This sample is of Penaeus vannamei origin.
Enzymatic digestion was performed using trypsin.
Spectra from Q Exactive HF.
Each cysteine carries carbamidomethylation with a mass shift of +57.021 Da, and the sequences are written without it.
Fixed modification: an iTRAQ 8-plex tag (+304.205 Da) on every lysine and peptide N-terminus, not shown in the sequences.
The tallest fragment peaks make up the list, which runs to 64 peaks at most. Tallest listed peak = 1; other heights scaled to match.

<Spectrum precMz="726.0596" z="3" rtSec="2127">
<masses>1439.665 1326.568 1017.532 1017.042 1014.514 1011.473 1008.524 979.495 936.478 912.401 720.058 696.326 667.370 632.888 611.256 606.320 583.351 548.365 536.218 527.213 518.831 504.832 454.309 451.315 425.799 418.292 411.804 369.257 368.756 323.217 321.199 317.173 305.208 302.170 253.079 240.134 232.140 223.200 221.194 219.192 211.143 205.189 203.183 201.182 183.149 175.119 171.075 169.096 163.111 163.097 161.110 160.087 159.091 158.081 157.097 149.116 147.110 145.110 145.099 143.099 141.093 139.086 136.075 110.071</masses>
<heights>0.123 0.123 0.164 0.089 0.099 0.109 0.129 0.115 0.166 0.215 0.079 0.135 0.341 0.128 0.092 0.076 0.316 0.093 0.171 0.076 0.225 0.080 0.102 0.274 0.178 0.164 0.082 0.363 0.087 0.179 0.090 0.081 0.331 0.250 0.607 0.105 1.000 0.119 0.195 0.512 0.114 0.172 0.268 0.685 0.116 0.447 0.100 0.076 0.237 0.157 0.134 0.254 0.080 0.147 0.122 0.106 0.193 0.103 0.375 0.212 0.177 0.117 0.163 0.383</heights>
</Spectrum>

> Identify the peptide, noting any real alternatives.
KLGEEVSETTFDGR
Probability: 99%

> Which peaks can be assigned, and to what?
[(175.119, "y1"), (232.140, "y2"), (696.326, "y6"), (912.401, "y8"), (1011.473, "y9"), (1326.568, "y12"), (1439.665, "y13"), (369.257, "b1++"), (425.799, "b2++"), (454.309, "b3++"), (518.831, "b4++"), (583.351, "b5++"), (632.888, "b6++"), (720.058, "p-H2O+++")]